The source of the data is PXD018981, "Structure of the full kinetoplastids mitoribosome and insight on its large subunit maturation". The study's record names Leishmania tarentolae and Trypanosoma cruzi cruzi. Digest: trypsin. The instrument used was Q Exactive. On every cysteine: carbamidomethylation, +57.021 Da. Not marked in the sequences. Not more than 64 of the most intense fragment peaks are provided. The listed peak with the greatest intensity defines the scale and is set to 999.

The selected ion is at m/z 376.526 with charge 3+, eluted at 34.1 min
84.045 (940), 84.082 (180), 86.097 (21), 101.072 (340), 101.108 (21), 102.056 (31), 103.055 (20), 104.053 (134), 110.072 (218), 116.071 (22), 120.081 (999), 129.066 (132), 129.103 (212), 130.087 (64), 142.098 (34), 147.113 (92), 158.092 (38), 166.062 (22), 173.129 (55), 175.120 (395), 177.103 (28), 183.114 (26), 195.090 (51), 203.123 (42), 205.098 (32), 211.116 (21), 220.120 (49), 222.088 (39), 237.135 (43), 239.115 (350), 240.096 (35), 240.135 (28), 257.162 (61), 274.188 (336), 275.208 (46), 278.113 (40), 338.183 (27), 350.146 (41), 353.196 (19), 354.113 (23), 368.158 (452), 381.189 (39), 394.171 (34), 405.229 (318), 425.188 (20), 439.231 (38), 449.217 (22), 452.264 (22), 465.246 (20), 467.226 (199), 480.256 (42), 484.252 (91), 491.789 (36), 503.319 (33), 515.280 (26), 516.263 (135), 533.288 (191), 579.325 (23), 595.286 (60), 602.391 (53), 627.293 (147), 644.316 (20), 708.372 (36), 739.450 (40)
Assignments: 175.120 is y1, 274.188 is y2, 405.229 is y3, 533.288 is y4, 239.115 is b2, 368.158 is b3, 467.226 is b4, 595.286 is b5, 158.092 is y1-NH3, 257.162 is y2-NH3, 515.280 is y4-H2O, 516.263 is y4-NH3, 644.316 is y5-NH3, 350.146 is b3-H2O, 449.217 is b4-H2O, 211.116 is a2, 439.231 is a4, 84.045 is immonium E-H2O, 101.072 is immonium Q, 102.056 is immonium E, 104.053 is immonium M, 110.072 is immonium H
Best candidate: THEVQQMVR
How sure: 99%
Elemental formula: C46H78N16O15S | Theoretical neutral mass: 1126.5553 Da | Share of listed intensity explained: 59% | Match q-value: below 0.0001 | Precursor neutral mass: 1126.556 Da | Residues whose order the peaks leave open: T1-H2